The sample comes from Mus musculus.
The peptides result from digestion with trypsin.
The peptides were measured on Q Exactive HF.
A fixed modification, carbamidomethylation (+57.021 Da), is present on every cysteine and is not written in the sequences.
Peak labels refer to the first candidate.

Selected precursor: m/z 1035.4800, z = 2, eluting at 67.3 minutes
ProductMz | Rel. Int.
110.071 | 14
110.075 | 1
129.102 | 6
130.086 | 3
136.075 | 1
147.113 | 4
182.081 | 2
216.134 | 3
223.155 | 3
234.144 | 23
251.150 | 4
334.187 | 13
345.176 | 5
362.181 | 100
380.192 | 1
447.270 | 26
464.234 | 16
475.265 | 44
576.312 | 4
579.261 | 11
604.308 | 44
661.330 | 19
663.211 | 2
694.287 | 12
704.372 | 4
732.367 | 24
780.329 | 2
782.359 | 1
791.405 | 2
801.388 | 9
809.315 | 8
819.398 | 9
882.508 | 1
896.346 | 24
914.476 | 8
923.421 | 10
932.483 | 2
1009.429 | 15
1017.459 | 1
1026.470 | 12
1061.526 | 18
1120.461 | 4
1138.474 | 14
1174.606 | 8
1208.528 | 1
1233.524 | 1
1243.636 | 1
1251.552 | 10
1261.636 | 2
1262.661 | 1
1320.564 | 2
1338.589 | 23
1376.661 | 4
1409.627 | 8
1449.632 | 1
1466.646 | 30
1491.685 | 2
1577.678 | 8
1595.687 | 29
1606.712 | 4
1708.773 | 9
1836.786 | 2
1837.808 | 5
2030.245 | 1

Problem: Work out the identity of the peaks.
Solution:
* 362.181 = b3
* 475.265 = b4
* 604.308 = b5
* 1466.646 = y14
* 1595.687 = y15
* 447.270 = a4
* 732.367 = b7
* 896.346 = y8
* 1338.589 = y12
* 234.144 = y2
* 661.330 = b6
* 1061.526 = b10
* 464.234 = y4
* 1009.429 = y9
* 110.071 = Imm-H
* 1138.474 = y10
* 334.187 = a3
* 694.287 = y6
* 1026.470 = p-H2O^2
* 579.261 = y5
* 923.421 = y17^2
* 1251.552 = y11
* 801.388 = b8-H2O
* 819.398 = b8
* 1708.773 = y16
* 1577.678 = y15-H2O
* 1174.606 = b11
* 914.476 = b9-H2O
* 1409.627 = y13
* 809.315 = y7
* 129.102 = y1-H2O
* 345.176 = y3-H2O
* 1606.712 = b15
* 147.113 = y1
* 1120.461 = y10-H2O
* 704.372 = a7
* 576.312 = a5
* 1376.661 = b13
* 251.150 = LH internal
* 216.134 = y2-H2O
* 223.155 = LH-CO internal
* 130.086 = y1-NH3
* 1491.685 = b14
* 932.483 = b9
* 1261.636 = b12
* 791.405 = a8
* 1243.636 = b12-H2O
* 1449.632 = y14-NH3
* 380.192 = HIE internal

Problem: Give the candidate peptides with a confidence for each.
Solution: [-17.0265]-QLHIEGASLELSDDDTESK
ID confidence: 99%